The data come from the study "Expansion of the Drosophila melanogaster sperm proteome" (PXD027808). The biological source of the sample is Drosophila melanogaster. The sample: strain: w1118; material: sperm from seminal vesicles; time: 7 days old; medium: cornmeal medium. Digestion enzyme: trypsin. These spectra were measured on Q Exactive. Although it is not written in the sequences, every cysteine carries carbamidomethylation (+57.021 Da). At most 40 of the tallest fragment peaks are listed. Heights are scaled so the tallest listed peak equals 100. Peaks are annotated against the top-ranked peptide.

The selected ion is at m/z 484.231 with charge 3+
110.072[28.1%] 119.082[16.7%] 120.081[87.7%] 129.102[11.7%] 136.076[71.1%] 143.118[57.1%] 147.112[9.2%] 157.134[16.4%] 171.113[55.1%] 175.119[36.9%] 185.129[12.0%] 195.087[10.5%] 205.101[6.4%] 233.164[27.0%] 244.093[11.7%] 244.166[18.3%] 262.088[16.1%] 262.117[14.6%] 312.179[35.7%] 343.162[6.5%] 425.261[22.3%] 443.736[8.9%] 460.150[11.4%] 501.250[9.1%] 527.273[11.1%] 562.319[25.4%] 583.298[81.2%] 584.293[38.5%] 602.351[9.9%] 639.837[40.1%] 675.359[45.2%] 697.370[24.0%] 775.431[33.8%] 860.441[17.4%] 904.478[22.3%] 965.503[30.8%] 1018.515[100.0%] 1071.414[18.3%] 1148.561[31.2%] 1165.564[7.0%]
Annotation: y1 +K 147.112, y4 +WGH 527.273, y5 +G 584.293, y6 +L 697.370, y7 +Y 860.441, b2 +TC 262.088, y1-H2O 129.102, b4-H2O 460.150, Imm-H 110.072, Imm-Y 136.076
Putative peptide: TCESIYLGWGHK
How sure: high, 99%
Next best: n/a
Molecular formula: C65H95N17O19S
Calculated mass: 1449.6711 Da
Explained intensity: 21%
Cleavages seen: 6 of 11
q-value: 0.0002
Neutral mass: 1449.671 Da
Likely co-fragmented peptide: VALFNEVNHIHR, 3+, precursor 483.60. Ions: b2 171.113, y1 175.119, y2 312.179, y3 425.261, y4 562.319, y6 775.431, y7 904.478, y8 1018.515